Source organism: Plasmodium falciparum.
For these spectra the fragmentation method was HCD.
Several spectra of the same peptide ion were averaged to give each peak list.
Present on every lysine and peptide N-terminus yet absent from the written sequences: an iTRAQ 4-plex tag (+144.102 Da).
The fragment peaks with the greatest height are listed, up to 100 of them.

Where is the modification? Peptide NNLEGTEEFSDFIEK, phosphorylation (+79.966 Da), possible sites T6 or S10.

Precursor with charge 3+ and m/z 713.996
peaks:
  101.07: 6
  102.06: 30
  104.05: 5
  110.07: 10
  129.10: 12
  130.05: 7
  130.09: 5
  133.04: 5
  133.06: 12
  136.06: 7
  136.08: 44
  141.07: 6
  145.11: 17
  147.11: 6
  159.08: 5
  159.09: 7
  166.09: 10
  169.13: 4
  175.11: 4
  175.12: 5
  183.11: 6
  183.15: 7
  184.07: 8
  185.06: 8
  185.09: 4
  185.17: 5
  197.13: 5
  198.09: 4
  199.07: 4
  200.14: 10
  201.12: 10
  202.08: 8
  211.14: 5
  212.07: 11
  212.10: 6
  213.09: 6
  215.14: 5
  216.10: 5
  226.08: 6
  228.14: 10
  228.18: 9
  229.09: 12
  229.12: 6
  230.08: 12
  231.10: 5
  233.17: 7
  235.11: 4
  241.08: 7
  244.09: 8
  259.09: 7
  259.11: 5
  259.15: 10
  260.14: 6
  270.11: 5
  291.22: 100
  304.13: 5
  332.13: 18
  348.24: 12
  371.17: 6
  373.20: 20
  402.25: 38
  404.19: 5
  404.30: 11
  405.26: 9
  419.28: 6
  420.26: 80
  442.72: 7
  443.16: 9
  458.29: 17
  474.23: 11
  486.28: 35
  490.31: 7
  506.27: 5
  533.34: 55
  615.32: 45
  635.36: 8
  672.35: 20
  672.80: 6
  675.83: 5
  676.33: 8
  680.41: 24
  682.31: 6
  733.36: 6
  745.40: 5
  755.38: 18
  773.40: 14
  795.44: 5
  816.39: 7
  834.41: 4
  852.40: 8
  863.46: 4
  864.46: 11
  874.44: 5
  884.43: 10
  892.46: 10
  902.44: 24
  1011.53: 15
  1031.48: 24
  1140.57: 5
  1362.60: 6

Modified at S10: NNLEGTEEFS[Phospho]DFIEK. The site that agrees with b6+ at 773.40, b7+ at 902.44 and b8+ at 1031.48 is S10 and not T6.

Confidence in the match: firm, 99%
Matched peaks: imm. E 102.06 | internal GT-H2O 141.07 | cleaved tag 145.11 | internal GT 159.08 | internal NL-CO 200.14 | internal TE-H2O 213.09 | internal NL 228.14 | internal TE 231.10 | internal EE-H2O 241.08 | internal EE 259.09 | b1+ 259.15 | y1+ 291.22 | b2+ 373.20 | y2-H2O+ 402.25 | y2+ 420.26 | a3+ 458.29 | b3+ 486.28 | y7-H3PO4++ 506.27 | y3+ 533.34 | b4+ 615.32 | b5+ 672.35 | y4+ 680.41 | a6+ 745.40 | b6-H2O+ 755.38 | b6+ 773.40 | y5+ 795.44 | y6-H3PO4+ 864.46 | a7+ 874.44 | b7+ 902.44 | y7-H3PO4+ 1011.53 | b8+ 1031.48 | y8-H3PO4+ 1140.57 | b11-H3PO4+ 1362.60